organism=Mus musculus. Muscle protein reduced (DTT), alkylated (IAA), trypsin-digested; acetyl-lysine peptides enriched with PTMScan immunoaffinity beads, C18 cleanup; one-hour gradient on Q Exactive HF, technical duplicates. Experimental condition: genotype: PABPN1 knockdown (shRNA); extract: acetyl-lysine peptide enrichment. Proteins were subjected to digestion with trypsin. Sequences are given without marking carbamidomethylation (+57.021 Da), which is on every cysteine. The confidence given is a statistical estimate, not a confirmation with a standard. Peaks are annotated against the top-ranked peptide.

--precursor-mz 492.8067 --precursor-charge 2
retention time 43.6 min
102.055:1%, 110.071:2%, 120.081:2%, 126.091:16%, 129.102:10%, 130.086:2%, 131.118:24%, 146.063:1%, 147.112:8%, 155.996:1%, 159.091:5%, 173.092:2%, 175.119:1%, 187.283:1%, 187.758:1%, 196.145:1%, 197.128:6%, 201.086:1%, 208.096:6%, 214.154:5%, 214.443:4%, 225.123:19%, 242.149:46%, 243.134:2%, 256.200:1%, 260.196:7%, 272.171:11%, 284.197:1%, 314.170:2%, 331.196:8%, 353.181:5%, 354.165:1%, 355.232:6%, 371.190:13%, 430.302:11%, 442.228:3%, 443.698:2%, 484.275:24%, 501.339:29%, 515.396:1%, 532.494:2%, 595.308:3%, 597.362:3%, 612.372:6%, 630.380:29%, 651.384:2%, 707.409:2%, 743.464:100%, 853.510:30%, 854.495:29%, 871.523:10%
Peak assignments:
102.06: E immonium
126.09: K(ac)-NH3 immonium
129.10: y1-H2O
130.09: y1-NH3
147.11: y1
173.09: int(EA-CO)
201.09: int(EA)
214.15: a2
225.12: b2-NH3
242.15: b2
243.13: int(LE)
256.20: int(K[Acetyl]I-CO)
260.20: y2
284.20: int(K[Acetyl]I)
314.17: int(LEA)
353.18: int(QLE-H2O)
355.23: b3
371.19: int(QLE)
430.30: y3
442.23: int(QLEA)
484.28: b4
501.34: y4
612.37: y5-H2O
630.38: y5
707.41: b6-H2O
743.46: y6
853.51: y7-H2O
854.50: y7-NH3
871.52: y7
First choice: IQLEAK[Acetyl]IK (99%)
Modified residues: acetylation on K6
Formula: C45H81N11O13
Precursor error: -2.7 ppm
Share of listed intensity explained: 83%
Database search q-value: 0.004
Neutral mass: 983.599 Da
Order not shown by the fragments: none